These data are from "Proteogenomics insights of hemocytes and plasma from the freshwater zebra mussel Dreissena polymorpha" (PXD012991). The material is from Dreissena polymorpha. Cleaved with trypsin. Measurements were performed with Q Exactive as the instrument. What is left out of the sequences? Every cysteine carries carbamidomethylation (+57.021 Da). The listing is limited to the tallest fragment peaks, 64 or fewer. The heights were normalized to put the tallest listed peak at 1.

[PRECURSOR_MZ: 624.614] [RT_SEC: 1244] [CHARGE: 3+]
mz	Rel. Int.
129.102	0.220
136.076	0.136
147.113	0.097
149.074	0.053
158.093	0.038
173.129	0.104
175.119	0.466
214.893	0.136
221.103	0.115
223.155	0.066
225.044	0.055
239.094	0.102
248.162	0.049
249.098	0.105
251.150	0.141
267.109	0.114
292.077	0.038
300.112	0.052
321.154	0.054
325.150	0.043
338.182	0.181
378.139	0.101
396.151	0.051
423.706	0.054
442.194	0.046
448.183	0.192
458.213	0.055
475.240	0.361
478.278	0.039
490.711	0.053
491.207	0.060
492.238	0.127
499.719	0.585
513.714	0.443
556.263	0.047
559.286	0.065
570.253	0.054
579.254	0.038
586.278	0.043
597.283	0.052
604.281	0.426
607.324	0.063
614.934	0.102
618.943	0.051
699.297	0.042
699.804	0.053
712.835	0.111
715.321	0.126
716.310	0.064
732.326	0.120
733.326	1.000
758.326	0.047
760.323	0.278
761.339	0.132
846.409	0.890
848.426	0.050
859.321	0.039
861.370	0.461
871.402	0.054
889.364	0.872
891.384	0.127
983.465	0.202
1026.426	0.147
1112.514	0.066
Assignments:
m/z 175.119: y1 +R
m/z 338.182: y2 +Y
m/z 475.240: y3 +H
m/z 604.281: y4 +E
m/z 733.326: y5 +E
m/z 846.409: y6 +L
m/z 423.706: y6++
m/z 983.465: y7 +H
m/z 492.238: y7++
m/z 1112.514: y8 +E
m/z 712.835: y11++ +PSQ
m/z 292.077: b2 +MC
m/z 448.183: b3 +R
m/z 760.323: b6 +PSQ
m/z 889.364: b7 +E
m/z 1026.426: b8 +H
m/z 513.714: b8++
m/z 570.253: b9++ +L
m/z 699.297: b11++ +EE
m/z 158.093: y1-NH3
m/z 321.154: y2-NH3
m/z 458.213: y3-NH3
m/z 586.278: y4-H2O
m/z 715.321: y5-H2O
m/z 716.310: y5-NH3
m/z 732.326: a6
m/z 861.370: a7
m/z 618.943: parent-NH3+++
m/z 223.155: internal HL-CO
m/z 249.098: internal EH-H2O
m/z 251.150: internal HL
m/z 267.109: internal EH
m/z 378.139: internal EEH-H2O
m/z 396.151: internal EEH
m/z 442.194: internal PSQE
m/z 579.254: internal PSQEH
m/z 136.076: imm(Y)
m/z 699.804: b11++ 13C
Likeliest peptide: MCRPSQEHLEEHYR (confidence 0.99)
Modifications: only the fixed ones
Molecular formula: C77H118N26O25S2
Theoretical neutral mass: 1870.8203 Da
Backbone bonds with an ion: 10 of 13
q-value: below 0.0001
Taxon: Dreissena polymorpha